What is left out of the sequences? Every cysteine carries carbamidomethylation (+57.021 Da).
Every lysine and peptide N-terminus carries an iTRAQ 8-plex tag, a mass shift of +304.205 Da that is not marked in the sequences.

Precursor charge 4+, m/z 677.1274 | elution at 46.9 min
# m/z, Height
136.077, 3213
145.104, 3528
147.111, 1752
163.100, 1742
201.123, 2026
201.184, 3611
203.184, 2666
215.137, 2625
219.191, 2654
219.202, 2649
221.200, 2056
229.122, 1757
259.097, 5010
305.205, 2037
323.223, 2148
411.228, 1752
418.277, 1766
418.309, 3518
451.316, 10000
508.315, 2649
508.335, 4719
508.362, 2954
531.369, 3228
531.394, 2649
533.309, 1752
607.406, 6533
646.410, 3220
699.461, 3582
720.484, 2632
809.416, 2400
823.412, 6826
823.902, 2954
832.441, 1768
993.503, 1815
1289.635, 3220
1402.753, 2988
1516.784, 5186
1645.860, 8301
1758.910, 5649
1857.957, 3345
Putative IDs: {"EVLQREDDLNEIVQLVGK": "99%"}
PTMs: only the fixed ones
Theoretical neutral mass: 2704.5221 Da
Mass error: -15.3 ppm
Explained intensity: 44%
Bond coverage: 10 of 17
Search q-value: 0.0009
Protein: V-type proton ATPase catalytic subunit A (Ahy_A04g021649, A0A445DLJ6)
Order not shown by the fragments: E1-L3, Q4-L9
Fragment annotation: 451.32 y1, 508.34 y2, 607.41 y3, 646.41 b3, 720.48 y4, 823.41 b11^2, 1402.75 b9, 1516.78 b10, 1645.86 b11, 1758.91 b12, 1857.96 b13

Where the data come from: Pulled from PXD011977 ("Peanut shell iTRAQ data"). This one is from Arachis hypogaea. The sample: run type: fraction series; material: shell; extract: high-pH reversed-phase peptide fraction; itraq channels: mixed treatment conditions. The digesting enzyme was trypsin. Instrument used: TripleTOF 5600.